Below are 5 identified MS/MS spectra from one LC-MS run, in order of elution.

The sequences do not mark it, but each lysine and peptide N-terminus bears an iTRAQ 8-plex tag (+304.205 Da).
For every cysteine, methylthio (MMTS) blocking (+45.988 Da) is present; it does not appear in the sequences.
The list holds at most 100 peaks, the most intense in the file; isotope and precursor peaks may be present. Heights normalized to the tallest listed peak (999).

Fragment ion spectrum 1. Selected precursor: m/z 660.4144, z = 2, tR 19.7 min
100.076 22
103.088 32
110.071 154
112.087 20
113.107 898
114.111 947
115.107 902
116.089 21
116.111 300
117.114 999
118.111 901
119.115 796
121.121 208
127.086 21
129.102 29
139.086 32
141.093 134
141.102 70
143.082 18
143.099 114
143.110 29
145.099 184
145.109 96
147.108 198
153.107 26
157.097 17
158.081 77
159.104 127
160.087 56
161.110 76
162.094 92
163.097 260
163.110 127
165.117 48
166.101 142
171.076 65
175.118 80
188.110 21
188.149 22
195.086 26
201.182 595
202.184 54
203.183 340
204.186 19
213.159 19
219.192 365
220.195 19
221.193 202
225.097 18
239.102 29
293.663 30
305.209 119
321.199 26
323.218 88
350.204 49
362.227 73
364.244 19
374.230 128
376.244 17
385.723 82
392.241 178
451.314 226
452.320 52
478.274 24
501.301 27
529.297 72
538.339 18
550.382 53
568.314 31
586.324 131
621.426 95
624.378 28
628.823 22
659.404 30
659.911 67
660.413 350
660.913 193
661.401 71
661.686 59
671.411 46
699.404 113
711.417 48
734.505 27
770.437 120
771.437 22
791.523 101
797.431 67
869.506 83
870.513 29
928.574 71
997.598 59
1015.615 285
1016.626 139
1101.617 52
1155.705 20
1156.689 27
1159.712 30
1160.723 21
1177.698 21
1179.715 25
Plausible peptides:
- SHGIAVK [0.99]
Calculated monoisotopic mass: 1318.8182 Da | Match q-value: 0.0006 | Protein match: Protein DJ-1 (park7, A0A0V1FB73) | Protein positions: 156-162 | Measured neutral mass: 1318.814 Da
Marked peaks: 451.314 = y1+ | 550.382 = y2+ | 621.426 = y3+ | 734.505 = y4+ | 791.523 = y5+ | 928.574 = y6+ | 392.241 = b1+ | 529.297 = b2+ | 586.324 = b3+ | 699.404 = b4+ | 350.204 = b4++ | 770.437 = b5+ | 385.723 = b5++ | 869.506 = b6+ | 568.314 = b3-H2O+ | 364.244 = a1+ | 501.301 = a2+ | 671.411 = a4+ | 660.413 = precursor++ | 110.071 = imm H | 305.209 = tag ion | 113.107 = tag reporter | 114.111 = tag reporter | 115.107 = tag reporter | 116.111 = tag reporter | 117.114 = tag reporter | 118.111 = tag reporter | 119.115 = tag reporter | 121.121 = tag reporter | 452.320 = y1+ isotope | 660.913 = precursor++ isotope | 771.437 = b5+ isotope | 870.513 = b6+ isotope

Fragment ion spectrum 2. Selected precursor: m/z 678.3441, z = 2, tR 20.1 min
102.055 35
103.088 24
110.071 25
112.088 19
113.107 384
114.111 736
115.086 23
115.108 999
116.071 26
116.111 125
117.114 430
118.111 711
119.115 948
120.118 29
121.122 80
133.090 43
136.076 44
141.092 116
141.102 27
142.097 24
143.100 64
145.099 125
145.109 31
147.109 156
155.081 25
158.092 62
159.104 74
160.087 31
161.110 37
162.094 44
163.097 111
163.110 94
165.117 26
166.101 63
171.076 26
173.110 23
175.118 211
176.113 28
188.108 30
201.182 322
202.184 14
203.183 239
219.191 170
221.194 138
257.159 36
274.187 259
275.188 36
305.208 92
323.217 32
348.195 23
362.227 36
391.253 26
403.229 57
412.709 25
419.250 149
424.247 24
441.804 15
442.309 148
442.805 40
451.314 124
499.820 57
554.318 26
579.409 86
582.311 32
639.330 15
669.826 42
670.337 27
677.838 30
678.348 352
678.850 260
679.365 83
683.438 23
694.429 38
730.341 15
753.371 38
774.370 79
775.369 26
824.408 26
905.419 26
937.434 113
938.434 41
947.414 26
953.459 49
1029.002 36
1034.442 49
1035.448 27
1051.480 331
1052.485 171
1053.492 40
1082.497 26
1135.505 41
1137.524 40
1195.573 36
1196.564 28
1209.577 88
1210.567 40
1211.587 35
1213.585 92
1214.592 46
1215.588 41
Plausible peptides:
- NYGNAEEVR [0.99]
Calculated monoisotopic mass: 1354.6784 Da | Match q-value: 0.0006 | Protein match: Alpha-amylase (Amy2, A0A0V1FDS7) | Protein positions: 178-186 | Measured neutral mass: 1354.674 Da
Marked peaks: 175.118 = y1+ | 274.187 = y2+ | 403.229 = y3+ | 774.370 = y7+ | 937.434 = y8+ | 419.250 = b1+ | 582.311 = b2+ | 639.330 = b3+ | 753.371 = b4+ | 824.408 = b5+ | 953.459 = b6+ | 1082.497 = b7+ | 158.092 = y1-NH3+ | 257.159 = y2-NH3+ | 391.253 = a1+ | 554.318 = a2+ | 669.826 = precursor-NH3++ | 102.055 = imm E | 136.076 = imm Y | 305.208 = tag ion | 113.107 = tag reporter | 114.111 = tag reporter | 115.108 = tag reporter | 116.111 = tag reporter | 117.114 = tag reporter | 118.111 = tag reporter | 119.115 = tag reporter | 120.118 = tag reporter | 121.122 = tag reporter | 275.188 = y2+ isotope | 775.369 = y7+ isotope | 938.434 = y8+ isotope

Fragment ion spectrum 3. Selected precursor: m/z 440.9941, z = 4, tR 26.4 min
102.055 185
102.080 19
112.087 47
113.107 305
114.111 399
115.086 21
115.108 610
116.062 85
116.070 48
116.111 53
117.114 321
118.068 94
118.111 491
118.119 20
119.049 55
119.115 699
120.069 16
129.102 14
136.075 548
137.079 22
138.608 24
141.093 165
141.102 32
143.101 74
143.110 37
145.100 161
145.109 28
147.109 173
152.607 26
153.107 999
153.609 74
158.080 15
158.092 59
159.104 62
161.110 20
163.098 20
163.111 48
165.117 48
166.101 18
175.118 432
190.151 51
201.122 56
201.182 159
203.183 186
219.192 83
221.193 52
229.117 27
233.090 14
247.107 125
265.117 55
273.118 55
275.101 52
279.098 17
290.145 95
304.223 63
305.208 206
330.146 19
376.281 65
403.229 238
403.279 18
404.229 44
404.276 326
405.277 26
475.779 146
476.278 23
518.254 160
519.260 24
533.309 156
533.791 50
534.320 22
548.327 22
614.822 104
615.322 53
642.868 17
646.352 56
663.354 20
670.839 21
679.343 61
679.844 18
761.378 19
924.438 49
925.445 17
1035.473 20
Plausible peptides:
- VEYDKDLDR [0.99]
Calculated monoisotopic mass: 1759.9566 Da | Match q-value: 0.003 | Measured neutral mass: 1759.947 Da
Marked peaks: 175.118 = y1+ | 290.145 = y2+ | 403.229 = y3+ | 518.254 = y4+ | 475.779 = y5++ | 614.822 = y7++ | 679.343 = y8++ | 404.276 = b1+ | 158.092 = y1-NH3+ | 273.118 = y2-NH3+ | 670.839 = y8-NH3++ | 376.281 = a1+ | 663.354 = internal DKD | 102.055 = imm E | 112.087 = imm R-NH3 | 136.075 = imm Y | 113.107 = tag reporter | 114.111 = tag reporter | 115.108 = tag reporter | 116.111 = tag reporter | 117.114 = tag reporter | 118.111 = tag reporter | 118.119 = tag reporter | 119.115 = tag reporter | 137.079 = imm Y isotope | 404.229 = y3+ isotope | 405.277 = b1+ isotope | 476.278 = y5++ isotope | 519.260 = y4+ isotope | 615.322 = y7++ isotope | 679.844 = y8++ isotope

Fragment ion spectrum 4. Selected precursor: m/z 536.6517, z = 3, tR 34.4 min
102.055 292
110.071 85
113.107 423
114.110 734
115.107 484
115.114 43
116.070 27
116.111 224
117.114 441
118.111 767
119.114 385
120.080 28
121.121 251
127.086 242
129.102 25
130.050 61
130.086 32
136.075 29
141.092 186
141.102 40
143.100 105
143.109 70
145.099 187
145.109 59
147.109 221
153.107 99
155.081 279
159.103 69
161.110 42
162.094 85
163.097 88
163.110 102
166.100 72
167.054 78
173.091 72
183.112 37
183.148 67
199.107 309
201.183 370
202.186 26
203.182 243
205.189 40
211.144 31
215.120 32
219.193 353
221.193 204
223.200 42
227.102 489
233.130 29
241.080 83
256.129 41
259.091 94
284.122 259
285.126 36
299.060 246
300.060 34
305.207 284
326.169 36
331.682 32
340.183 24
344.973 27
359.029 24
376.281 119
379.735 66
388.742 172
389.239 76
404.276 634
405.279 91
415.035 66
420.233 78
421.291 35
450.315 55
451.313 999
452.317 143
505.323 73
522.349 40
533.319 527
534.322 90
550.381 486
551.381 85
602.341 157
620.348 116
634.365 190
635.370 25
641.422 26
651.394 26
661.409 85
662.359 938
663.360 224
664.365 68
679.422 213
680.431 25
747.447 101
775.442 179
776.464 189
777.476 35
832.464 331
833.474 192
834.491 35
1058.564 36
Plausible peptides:
- VEELGPEVK [0.99]
Calculated monoisotopic mass: 1606.9391 Da | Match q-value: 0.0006 | Measured neutral mass: 1606.933 Da
Marked peaks: 451.313 = y1+ | 550.381 = y2+ | 679.422 = y3+ | 388.742 = y4++ | 404.276 = b1+ | 533.319 = b2+ | 662.359 = b3+ | 775.442 = b4+ | 832.464 = b5+ | 1058.564 = b7+ | 661.409 = y3-H2O+ | 379.735 = y4-H2O++ | 376.281 = a1+ | 505.323 = a2+ | 634.365 = a3+ | 747.447 = a4+ | 127.086 = internal GP-CO | 155.081 = internal GP | 199.107 = internal PE-CO | 227.102 = internal PE | 241.080 = internal EE-H2O | 259.091 = internal EE | 284.122 = internal GPE | 326.169 = internal PEV | 102.055 = imm E | 305.207 = tag ion | 113.107 = tag reporter | 114.110 = tag reporter | 115.107 = tag reporter | 115.114 = tag reporter | 116.111 = tag reporter | 117.114 = tag reporter | 118.111 = tag reporter | 119.114 = tag reporter | 121.121 = tag reporter | 285.126 = internal GPE isotope | 405.279 = b1+ isotope | 452.317 = y1+ isotope | 534.322 = b2+ isotope | 551.381 = y2+ isotope | 635.370 = a3+ isotope | 663.360 = b3+ isotope | 664.365 = b3+ 2nd isotope | 680.431 = y3+ isotope | 833.474 = b5+ isotope

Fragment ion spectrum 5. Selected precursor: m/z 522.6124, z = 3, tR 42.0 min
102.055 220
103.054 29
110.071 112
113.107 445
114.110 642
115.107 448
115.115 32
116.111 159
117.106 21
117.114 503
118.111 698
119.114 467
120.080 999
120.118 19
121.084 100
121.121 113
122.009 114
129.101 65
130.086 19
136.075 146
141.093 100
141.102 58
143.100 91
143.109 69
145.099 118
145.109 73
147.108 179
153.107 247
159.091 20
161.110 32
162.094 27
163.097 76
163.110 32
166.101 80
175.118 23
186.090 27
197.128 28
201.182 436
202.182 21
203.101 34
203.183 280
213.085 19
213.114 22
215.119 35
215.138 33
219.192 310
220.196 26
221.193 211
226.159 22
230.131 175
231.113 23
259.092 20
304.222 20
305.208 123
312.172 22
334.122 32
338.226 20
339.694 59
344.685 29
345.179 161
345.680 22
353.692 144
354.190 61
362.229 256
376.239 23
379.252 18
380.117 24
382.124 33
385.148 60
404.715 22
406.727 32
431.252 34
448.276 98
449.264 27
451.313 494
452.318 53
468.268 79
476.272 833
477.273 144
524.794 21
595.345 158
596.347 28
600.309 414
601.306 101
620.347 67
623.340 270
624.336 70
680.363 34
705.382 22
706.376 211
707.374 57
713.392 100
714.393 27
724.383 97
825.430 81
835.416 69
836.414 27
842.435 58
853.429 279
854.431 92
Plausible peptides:
- GNFTELCK [0.99]
Calculated monoisotopic mass: 1564.8203 Da | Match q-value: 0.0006 | Measured neutral mass: 1564.815 Da
Marked peaks: 451.313 = y1+ | 226.159 = y1++ | 600.309 = y2+ | 713.392 = y3+ | 842.435 = y4+ | 362.229 = b1+ | 476.272 = b2+ | 623.340 = b3+ | 724.383 = b4+ | 853.429 = b5+ | 706.376 = b4-H2O+ | 835.416 = b5-H2O+ | 448.276 = a2+ | 595.345 = a3+ | 825.430 = a5+ | 102.055 = imm E | 305.208 = tag ion | 113.107 = tag reporter | 114.110 = tag reporter | 115.107 = tag reporter | 115.115 = tag reporter | 116.111 = tag reporter | 117.106 = tag reporter | 117.114 = tag reporter | 118.111 = tag reporter | 119.114 = tag reporter | 120.118 = tag reporter | 121.121 = tag reporter | 452.318 = y1+ isotope | 477.273 = b2+ isotope | 596.347 = a3+ isotope | 707.374 = b4-H2O+ isotope | 714.393 = y3+ isotope | 836.414 = b5-H2O+ isotope | 854.431 = b5+ isotope

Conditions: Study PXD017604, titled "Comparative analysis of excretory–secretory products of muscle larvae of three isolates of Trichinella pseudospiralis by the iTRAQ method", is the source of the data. The sample under study is from Trichinella pseudospiralis. The sample: material: excretory-secretory products of muscle larvae; time: muscle larva stage; isolates mixed: USA, Australia, Russia (2 channels each). Proteins were cut into peptides with trypsin. The spectra were recorded on Q Exactive.